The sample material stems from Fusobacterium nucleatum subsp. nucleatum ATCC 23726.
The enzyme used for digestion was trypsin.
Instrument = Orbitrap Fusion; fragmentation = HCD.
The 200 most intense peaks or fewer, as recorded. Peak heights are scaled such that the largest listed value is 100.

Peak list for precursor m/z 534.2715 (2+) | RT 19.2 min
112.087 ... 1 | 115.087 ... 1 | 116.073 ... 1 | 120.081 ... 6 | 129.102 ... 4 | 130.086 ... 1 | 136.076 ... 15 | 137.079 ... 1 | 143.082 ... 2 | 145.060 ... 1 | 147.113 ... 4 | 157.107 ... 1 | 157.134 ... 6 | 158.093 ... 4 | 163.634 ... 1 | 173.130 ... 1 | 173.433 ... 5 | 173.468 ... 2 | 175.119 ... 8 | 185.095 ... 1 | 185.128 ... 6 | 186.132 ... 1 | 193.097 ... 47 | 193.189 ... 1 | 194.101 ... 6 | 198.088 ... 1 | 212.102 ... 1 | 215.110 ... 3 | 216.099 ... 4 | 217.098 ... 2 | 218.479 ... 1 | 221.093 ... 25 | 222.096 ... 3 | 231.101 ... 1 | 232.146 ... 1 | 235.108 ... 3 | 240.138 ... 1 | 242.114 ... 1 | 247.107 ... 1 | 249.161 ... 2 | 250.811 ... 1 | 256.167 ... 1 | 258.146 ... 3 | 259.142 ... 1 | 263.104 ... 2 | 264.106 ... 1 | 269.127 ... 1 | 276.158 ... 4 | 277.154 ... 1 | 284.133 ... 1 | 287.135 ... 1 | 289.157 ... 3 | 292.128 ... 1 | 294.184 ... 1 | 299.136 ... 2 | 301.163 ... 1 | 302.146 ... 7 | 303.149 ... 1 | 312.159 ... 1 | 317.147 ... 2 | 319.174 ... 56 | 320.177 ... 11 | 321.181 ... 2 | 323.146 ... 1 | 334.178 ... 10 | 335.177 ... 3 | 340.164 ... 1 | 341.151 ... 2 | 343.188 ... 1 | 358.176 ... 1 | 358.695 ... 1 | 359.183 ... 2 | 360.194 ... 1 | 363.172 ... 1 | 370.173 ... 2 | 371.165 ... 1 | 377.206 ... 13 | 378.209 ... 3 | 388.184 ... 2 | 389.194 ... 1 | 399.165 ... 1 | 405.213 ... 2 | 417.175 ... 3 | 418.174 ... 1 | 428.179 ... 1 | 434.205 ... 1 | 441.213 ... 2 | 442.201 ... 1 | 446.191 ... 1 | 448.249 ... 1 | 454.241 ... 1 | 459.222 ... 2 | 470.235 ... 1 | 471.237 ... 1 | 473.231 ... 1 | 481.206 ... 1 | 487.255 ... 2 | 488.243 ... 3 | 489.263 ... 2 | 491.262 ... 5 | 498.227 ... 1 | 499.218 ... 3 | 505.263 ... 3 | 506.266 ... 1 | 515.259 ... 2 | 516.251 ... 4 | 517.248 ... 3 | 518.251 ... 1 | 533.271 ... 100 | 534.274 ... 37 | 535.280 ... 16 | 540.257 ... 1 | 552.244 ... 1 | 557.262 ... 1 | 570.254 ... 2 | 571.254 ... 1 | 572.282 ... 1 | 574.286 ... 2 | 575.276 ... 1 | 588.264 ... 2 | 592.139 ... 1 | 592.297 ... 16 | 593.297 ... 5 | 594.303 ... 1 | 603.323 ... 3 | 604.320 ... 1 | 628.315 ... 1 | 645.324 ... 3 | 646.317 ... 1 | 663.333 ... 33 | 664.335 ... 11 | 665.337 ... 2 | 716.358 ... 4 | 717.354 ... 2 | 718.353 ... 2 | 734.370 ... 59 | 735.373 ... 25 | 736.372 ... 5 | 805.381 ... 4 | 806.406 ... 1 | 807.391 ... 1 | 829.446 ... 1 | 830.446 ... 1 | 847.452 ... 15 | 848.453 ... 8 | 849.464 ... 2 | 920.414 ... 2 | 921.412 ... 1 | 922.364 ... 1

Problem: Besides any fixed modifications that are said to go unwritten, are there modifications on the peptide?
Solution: No, there is none to report.

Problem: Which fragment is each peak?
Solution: 147.11 [y1 +K]; 276.16 [y2 +E]; 377.21 [y3 +T]; 505.26 [y4 +Q]; 592.30 [y5 +S]; 663.33 [y6 +A]; 734.37 [y7 +A]; 847.45 [y8 +I]; 221.09 [b2 +GY]; 334.18 [b3 +I]; 405.21 [b4 +A]; 129.10 [y1-18]; 130.09 [y1-17]; 258.15 [y2-18]; 487.26 [y4-18]; 488.24 [y4-17]; 574.29 [y5-18]; 575.28 [y5-17]; 645.32 [y6-18]; 646.32 [y6-17]; 716.36 [y7-18]; 829.45 [y8-18]; 193.10 [a2]; 534.27 [precursor^2]; 115.09 [internal-AA-28]; 143.08 [internal-AA]; 157.13 [internal-IA-28]; 185.13 [internal-IA]; 198.09 [internal-SQ-18]; 216.10 [internal-SQ]; 231.10 [internal-TE]; 249.16 [internal-YI-28]; 256.17 [internal-IAA]; 269.13 [internal-ASQ-18]; 277.15 [internal-YI]; 287.14 [internal-ASQ]; 299.14 [internal-SQT-18]; 317.15 [internal-SQT]; 358.18 [internal-AASQ]; 388.18 [internal-ASQT]; 446.19 [internal-SQTE]; 136.08 [imm(Y)]; 137.08 [imm(Y) iso1]; 186.13 [internal-IA iso1]; 194.10 [a2 iso1]; 222.10 [b2 iso1]; 378.21 [y3 iso1]; 506.27 [y4 iso1]; 593.30 [y5 iso1]; 594.30 [y5 iso2]; 664.34 [y6 iso1]; 665.34 [y6 iso2]; 735.37 [y7 iso1]; 736.37 [y7 iso2]; 830.45 [y8-18 iso1]; 848.45 [y8 iso1]

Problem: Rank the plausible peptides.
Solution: GYIAASQTEK [high, 99%]

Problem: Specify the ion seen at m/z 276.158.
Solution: m/z 276.158 is identified as y2, representing the last 2 residues (EK), charge 1+.

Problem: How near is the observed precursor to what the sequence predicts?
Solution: We calculate m/z 534.2720, so the error is -1.0 ppm.

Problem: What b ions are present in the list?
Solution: b2, b3 and b4.